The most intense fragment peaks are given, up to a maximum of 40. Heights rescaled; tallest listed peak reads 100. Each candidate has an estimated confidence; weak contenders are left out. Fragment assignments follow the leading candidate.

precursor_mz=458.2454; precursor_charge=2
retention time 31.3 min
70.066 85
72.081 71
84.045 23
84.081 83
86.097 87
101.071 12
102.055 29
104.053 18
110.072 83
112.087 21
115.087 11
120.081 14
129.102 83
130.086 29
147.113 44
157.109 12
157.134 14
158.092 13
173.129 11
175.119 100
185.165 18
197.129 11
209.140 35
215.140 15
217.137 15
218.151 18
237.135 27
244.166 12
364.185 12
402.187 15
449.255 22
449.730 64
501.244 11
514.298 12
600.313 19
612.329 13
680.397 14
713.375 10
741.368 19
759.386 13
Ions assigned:
70.066  imm P
84.045  imm E-H2O
86.097  imm L/I
102.055  imm E
104.053  imm M
112.087  imm R-NH3
157.109  y1-H2O
158.092  y1-NH3
175.119  y1
402.187  b3
449.730  prec-NH3++
514.298  y4
612.329  b5
713.375  a6
741.368  b6
759.386  y6
Proposed sequence: RNMPLER
Conf.: firm, 98%
Modified residues: none
Chemical formula: C37H66N14O11S
Calculated monoisotopic mass: 914.4756 Da
Bond coverage: 4 of 6
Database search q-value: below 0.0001
From protein: Non-receptor tyrosine-protein kinase TNK1 (TNK1, Q13470)
Location: 489-495
Taxon: Homo sapiens
Order taken from the database: N2-M3, P4-L5

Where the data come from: Species in the dataset: Homo sapiens and Mus musculus. Protease used: trypsin. Source instrument: Q Exactive.